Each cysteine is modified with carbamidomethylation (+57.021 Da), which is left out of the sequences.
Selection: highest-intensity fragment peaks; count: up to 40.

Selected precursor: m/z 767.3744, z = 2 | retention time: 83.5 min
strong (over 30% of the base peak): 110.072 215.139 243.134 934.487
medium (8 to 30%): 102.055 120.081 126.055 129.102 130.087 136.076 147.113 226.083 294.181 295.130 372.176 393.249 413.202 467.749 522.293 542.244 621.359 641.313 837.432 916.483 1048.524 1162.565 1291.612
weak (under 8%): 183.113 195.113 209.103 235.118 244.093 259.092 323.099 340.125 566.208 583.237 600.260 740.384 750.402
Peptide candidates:
1. LEENNPSEVEVFK (very high)
Modified residues: none
Molecular formula: C67H104N16O25
Calculated mass: 1532.7359 Da
Precursor error: -1.0 ppm
Share of listed intensity explained: 80%
Bond coverage: 11 of 12
From protein: Translationally-controlled tumor protein homolog (Tctp, Q1HR79)
Location: 100-112
Organism: Aedes aegypti
Observed mass: 1532.734 Da
Residues the ladder does not order: L1-E2
Ion assignments: 934.487 y8+ | 215.139 a2+ | 243.134 b2+ | 294.181 y2+ | 147.113 y1+ | 129.102 y1-H2O+ | 542.244 internal PSEVE | 522.293 y4+ | 837.432 y7+ | 621.359 y5+ | 1048.524 y9+ | 1162.565 y10+ | 1291.612 y11+ | 641.313 internal PSEVEV | 467.749 y8++ | 102.055 imm(E) | 120.081 imm(F) | 393.249 y3+ | 130.087 y1-NH3+ | 226.083 internal EN-H2O | 372.176 b3+ | 413.202 internal PSEV | 916.483 y8-H2O+ | 750.402 y6+ | 600.260 b5+ | 244.093 internal EN | 583.237 b5-NH3+ | 259.092 internal EE

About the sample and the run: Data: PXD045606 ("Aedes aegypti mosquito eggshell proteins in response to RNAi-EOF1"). Species: Aedes aegypti aegypti. Cleavage enzyme: trypsin. MS instrument: Q Exactive Plus.